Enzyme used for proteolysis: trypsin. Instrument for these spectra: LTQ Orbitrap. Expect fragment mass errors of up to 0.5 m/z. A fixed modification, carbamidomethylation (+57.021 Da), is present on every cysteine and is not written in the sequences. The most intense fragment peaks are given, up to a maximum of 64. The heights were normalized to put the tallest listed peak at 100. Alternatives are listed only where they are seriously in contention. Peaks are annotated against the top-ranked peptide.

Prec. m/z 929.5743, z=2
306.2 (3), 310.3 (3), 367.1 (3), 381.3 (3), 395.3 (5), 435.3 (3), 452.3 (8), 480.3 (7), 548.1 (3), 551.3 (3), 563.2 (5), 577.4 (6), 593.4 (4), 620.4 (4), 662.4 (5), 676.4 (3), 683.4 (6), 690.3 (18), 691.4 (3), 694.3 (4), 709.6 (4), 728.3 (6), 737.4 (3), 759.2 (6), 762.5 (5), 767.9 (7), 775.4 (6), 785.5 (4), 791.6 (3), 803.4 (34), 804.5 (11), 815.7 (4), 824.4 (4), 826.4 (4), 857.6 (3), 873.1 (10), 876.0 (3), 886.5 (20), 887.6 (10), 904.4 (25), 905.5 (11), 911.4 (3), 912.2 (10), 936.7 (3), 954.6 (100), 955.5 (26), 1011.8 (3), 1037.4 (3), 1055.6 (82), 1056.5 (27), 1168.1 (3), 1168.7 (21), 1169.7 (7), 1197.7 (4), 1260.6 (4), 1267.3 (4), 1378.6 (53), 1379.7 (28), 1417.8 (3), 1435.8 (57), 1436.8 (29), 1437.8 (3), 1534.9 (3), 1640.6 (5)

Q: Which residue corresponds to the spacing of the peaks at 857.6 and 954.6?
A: It works out to 97.0, which fits proline (P) (residue mass 97.1).

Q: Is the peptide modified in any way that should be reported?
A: The answer is no.

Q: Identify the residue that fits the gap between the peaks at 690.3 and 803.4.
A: Spacing 113.1 -> leucine or isoleucine (L/I), residue mass 113.1.

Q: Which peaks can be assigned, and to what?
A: 857.6 = y9, 954.6 = y10 +P, 1055.6 = y11 +T, 1168.7 = y12 +L, 1378.6 = y14 +PL, 1435.8 = y15 +G, 1534.9 = y16 +V, 767.9 = y16^2+, 824.4 = y17^2+ +L, 873.1 = y18^2+ +P, 480.3 = b5, 577.4 = b6 +P, 690.3 = b7 +L, 803.4 = b8 +L, 904.4 = b9 +T, 1197.7 = b12 +PPV, 1037.4 = y11-H2O, 1417.8 = y15-H2O, 306.2 = b3-H2O, 785.5 = b8-H2O, 886.5 = b9-H2O, 395.3 = a4, 452.3 = a5, 662.4 = a7, 775.4 = a8, 691.4 = b7 iso1, 804.5 = b8 iso1, 887.6 = b9-H2O iso1, 905.5 = b9 iso1, 955.5 = y10 iso1, 1056.5 = y11 iso1, 1379.7 = y14 iso1

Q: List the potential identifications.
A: LPLVGPLLTPPVSVASVAK
Match probability: 99%

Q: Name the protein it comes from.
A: Dehydrogenase-like protein (Os02g0556100, B9F0J7), residues 246 to 264.

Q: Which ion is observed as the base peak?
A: Ion y10 is the peak at m/z 954.6: the last 10 residues (PPVSVASVAK), charge 1+.